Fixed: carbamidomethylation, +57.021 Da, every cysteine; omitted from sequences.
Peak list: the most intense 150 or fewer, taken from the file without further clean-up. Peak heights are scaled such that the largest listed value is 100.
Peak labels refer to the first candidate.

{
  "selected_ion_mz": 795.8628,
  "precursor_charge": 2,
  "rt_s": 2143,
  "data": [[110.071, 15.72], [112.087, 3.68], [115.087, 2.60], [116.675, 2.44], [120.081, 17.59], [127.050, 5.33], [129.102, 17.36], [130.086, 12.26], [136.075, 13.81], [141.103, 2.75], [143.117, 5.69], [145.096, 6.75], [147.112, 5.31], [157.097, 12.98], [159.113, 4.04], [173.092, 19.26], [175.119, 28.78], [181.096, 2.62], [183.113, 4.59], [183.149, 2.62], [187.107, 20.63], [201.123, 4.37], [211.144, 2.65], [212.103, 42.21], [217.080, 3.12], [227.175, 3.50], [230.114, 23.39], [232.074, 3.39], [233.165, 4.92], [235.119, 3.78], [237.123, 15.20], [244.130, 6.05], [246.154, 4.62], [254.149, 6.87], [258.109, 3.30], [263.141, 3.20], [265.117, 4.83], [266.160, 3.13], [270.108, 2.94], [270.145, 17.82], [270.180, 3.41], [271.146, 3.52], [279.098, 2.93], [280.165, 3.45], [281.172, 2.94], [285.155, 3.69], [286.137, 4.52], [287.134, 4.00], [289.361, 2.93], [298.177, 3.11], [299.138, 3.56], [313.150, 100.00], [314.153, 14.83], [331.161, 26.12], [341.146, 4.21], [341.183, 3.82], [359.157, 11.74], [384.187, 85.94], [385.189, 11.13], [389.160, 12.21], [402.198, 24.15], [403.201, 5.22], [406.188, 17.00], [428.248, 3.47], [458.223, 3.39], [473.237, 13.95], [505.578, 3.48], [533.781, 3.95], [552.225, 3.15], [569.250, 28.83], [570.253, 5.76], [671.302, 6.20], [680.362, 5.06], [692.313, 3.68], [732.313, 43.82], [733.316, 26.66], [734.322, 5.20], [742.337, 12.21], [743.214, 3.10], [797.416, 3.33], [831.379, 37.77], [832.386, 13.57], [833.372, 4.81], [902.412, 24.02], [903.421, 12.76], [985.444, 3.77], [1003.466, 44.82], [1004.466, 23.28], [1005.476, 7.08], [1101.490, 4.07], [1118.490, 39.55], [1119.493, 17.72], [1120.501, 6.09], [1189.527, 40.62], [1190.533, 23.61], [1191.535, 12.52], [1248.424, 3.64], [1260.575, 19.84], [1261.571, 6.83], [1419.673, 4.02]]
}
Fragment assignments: [(313.150, "b3-H2O"), (384.187, "b4-H2O"), (1003.466, "y8"), (732.313, "y5"), (212.103, "b2-H2O"), (1189.527, "y10"), (1118.490, "y9"), (831.379, "y6"), (569.250, "y4"), (175.119, "y1"), (733.316, "y5 M+1"), (331.161, "b3"), (402.198, "b4"), (902.412, "y7"), (1190.533, "y10 M+1"), (230.114, "b2"), (1004.466, "y8 M+1"), (1260.575, "y11"), (173.092, "internal TA"), (1119.493, "y9 M+1"), (406.188, "y3"), (314.153, "b3-H2O M+1"), (473.237, "b5"), (136.075, "imm. Y"), (832.386, "y6 M+1"), (903.421, "y7 M+1"), (1191.535, "y10 M+2"), (389.160, "y3-NH3"), (742.337, "b8-H2O"), (359.157, "internal TAAD"), (385.189, "b4-H2O M+1"), (1005.476, "y8 M+2"), (1261.571, "y11 M+1"), (145.096, "internal TA-CO"), (671.302, "b7-H2O"), (1120.501, "y9 M+2"), (244.130, "internal TAA"), (570.253, "y4 M+1"), (403.201, "b4 M+1"), (734.322, "y5 M+2"), (246.154, "y2"), (183.113, "internal VT-H2O"), (201.123, "internal VT"), (985.444, "y8-H2O"), (112.087, "imm. R-NH3"), (232.074, "internal CA"), (258.109, "internal AAD"), (263.141, "internal VY"), (552.225, "y4-NH3"), (217.080, "internal DT")]
Candidate: (+43.01)-SVTAADTAVYYCAR [0.99]
Mods: carbamylation on the N-terminus | Elemental formula: C67H103N19O24S | Monoisotopic mass: 1589.7144 Da | Precursor mass error: -2.1 ppm | Explained intensity: 77% | Cleavages seen: 12 of 13

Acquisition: The biological source of the sample is Homo sapiens. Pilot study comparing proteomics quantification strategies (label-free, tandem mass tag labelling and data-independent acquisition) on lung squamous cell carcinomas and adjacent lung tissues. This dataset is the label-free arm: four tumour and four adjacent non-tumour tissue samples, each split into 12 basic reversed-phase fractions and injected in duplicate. Recorded for this sample: material: lung tissue; clinical group: adjacent non-tumor lung; method: label-free LC-MS/MS, Q Exactive, basic reversed-phase fractionation; fraction: bRPLC fraction 09. The fragments were produced by HCD.